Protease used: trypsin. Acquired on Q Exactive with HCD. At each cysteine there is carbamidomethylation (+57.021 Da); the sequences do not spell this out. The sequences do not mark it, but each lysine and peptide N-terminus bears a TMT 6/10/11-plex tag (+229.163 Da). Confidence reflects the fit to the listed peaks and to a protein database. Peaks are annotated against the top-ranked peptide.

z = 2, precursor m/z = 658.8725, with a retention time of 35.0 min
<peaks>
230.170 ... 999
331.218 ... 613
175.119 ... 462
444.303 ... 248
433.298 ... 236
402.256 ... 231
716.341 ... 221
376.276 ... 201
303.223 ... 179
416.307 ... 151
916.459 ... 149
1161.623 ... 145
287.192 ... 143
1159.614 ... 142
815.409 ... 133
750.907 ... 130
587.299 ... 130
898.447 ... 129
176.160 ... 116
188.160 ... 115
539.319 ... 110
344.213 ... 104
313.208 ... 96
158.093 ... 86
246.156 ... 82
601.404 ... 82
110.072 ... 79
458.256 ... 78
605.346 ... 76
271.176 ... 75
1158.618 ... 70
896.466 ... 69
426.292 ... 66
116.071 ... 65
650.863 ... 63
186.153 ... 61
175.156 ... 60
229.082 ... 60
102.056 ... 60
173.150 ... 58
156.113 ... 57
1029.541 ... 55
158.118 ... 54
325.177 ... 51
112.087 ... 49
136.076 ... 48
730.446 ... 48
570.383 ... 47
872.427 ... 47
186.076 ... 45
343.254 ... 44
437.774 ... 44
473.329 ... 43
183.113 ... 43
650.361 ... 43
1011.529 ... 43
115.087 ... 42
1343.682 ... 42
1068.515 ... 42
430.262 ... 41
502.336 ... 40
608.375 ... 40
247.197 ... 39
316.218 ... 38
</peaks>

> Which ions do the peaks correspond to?
230.170 is tag ion, 175.119 is y1, 716.341 is b4, 916.459 is b6, 815.409 is b5, 587.299 is b3, 898.447 is b6-H2O, 344.213 is b1, 158.093 is y1-NH3, 601.404 is y5, 458.256 is b2, 271.176 is y2-NH3, 650.863 is p-NH3++ iso1, 102.056 is imm E, 1029.541 is b7, 112.087 is imm R-NH3, 730.446 is y6, 650.361 is p-NH3++, 1011.529 is b7-H2O, 430.262 is a2, 502.336 is y4, 316.218 is a1

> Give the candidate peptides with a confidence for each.
NNEEVTLIR
Match confidence: near certain